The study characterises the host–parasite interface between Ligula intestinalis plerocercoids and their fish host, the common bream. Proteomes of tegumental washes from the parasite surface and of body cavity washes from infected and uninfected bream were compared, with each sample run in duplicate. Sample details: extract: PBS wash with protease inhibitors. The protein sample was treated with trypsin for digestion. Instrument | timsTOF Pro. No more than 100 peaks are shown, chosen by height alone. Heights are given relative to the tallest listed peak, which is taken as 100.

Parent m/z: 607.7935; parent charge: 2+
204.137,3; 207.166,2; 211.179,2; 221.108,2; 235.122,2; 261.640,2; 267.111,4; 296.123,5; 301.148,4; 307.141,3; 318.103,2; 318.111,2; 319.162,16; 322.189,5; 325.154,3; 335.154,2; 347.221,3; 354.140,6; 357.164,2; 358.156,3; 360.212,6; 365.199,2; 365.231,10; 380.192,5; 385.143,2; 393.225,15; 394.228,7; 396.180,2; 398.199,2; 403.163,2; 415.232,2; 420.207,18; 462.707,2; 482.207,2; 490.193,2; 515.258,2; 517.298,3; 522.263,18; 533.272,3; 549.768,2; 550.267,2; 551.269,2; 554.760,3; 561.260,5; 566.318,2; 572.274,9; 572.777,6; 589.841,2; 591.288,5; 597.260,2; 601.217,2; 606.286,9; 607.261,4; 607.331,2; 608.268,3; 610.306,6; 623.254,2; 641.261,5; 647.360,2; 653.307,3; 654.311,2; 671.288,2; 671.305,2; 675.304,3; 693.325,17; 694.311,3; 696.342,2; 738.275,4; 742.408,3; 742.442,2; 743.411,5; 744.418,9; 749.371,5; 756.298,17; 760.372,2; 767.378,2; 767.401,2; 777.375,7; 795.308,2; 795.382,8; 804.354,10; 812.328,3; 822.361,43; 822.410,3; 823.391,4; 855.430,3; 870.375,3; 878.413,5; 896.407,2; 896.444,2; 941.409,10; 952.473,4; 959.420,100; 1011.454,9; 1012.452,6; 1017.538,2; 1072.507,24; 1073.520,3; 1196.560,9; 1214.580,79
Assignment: AAIHEAW[Oxidation]TDGK (65%)
Observed mass: 1213.572 Da
Fragment annotation: [(959.420, "y8+"), (1214.580, "precursor+"), (822.361, "y7+"), (1072.507, "y9+"), (420.207, "y4+"), (522.263, "b5+"), (693.325, "y6+"), (319.162, "y3+"), (393.225, "b4+"), (365.231, "a4+"), (804.354, "y7-H2O+"), (941.409, "y8-H2O+"), (1011.454, "b9+"), (572.274, "y10++"), (795.382, "b7+"), (394.228, "b4+ iso1"), (777.375, "b7-H2O+"), (572.777, "y10++ iso1"), (1012.452, "b9+ iso1"), (380.192, "internal-IHE"), (878.413, "b8-H2O+"), (322.189, "internal-AIH"), (301.148, "y3-H2O+"), (267.111, "internal-HE"), (675.304, "y6-H2O+"), (204.137, "y2+"), (490.193, "internal-AW[Oxidation]TD"), (403.163, "internal-EAW[Oxidation]"), (896.444, "b8+"), (261.640, "b5++"), (398.199, "b7++")]